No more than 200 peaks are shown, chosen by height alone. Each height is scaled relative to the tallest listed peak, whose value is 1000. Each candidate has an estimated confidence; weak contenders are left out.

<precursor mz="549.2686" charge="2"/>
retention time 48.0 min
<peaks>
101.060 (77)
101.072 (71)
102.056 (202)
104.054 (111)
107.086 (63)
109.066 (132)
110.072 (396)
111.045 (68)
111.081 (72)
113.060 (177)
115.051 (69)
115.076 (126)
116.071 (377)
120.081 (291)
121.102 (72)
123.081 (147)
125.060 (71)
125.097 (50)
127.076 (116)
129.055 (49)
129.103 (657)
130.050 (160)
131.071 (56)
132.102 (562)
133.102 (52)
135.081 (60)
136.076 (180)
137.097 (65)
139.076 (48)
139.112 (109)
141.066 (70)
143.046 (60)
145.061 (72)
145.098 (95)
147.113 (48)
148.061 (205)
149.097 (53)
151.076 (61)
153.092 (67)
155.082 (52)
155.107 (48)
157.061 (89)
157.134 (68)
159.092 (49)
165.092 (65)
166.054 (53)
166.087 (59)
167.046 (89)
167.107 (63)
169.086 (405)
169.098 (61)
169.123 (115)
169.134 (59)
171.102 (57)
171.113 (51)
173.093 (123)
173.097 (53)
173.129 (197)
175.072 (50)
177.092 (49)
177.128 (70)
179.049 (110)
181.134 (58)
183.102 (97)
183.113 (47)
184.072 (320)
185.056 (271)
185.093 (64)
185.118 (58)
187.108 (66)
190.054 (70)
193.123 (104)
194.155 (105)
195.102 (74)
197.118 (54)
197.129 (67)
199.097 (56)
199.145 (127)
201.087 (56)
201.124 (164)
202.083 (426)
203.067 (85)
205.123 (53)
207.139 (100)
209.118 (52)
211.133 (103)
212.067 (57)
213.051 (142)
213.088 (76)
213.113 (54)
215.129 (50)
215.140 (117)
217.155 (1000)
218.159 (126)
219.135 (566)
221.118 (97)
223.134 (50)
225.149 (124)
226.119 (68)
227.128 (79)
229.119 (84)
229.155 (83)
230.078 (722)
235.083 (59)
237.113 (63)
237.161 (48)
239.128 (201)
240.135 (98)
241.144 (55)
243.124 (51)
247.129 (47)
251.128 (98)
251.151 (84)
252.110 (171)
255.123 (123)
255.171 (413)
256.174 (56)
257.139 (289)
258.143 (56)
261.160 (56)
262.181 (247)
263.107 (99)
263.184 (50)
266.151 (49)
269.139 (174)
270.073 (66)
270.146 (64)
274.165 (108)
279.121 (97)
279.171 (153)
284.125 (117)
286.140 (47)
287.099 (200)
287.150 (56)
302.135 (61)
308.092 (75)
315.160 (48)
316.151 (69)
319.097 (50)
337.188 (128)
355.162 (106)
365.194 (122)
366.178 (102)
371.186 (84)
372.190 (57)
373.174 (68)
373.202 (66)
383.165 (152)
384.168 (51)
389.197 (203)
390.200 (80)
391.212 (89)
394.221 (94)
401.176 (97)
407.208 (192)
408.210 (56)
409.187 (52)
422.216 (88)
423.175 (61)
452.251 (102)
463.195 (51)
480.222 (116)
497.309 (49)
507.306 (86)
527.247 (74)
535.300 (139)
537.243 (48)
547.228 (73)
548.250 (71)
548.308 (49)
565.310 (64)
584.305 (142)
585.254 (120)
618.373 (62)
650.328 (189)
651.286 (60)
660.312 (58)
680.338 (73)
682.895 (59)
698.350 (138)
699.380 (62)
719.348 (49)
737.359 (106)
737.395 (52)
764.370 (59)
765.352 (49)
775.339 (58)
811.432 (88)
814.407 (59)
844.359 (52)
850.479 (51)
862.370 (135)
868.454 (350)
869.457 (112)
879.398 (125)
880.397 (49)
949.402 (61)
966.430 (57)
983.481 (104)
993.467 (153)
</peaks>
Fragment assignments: [(132.102, "y1"), (219.135, "y2"), (584.305, "y5"), (698.350, "y6"), (811.432, "y7"), (868.454, "y8"), (983.481, "y9"), (230.078, "b2"), (287.099, "b3"), (651.286, "b6"), (764.370, "b7"), (879.398, "b8"), (966.430, "b9"), (201.124, "y2-H2O"), (316.151, "y3-H2O"), (680.338, "y6-H2O"), (212.067, "b2-H2O"), (213.051, "b2-NH3"), (270.073, "b3-NH3"), (862.370, "b8-NH3"), (949.402, "b9-NH3"), (202.083, "a2"), (286.140, "int DGL"), (365.194, "int LNH"), (366.178, "int HLD"), (422.216, "int GLNH"), (480.222, "int NHLD"), (110.072, "imm(H)"), (869.457, "y8 isotope"), (880.397, "b8 isotope")]
Leading candidate: NDGLNHLDSL
Probability correct: 0.99
Not ruled out: nothing close
Chemical formula: C45H72N14O18
Theoretical neutral mass: 1096.5149 Da
Matched intensity: 23%
Order taken from the database: none

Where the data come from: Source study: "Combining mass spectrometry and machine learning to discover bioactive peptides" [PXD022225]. Sampled organism(s): Mus musculus. Undigested sample; no protease applied. The fragmentation method was HCD.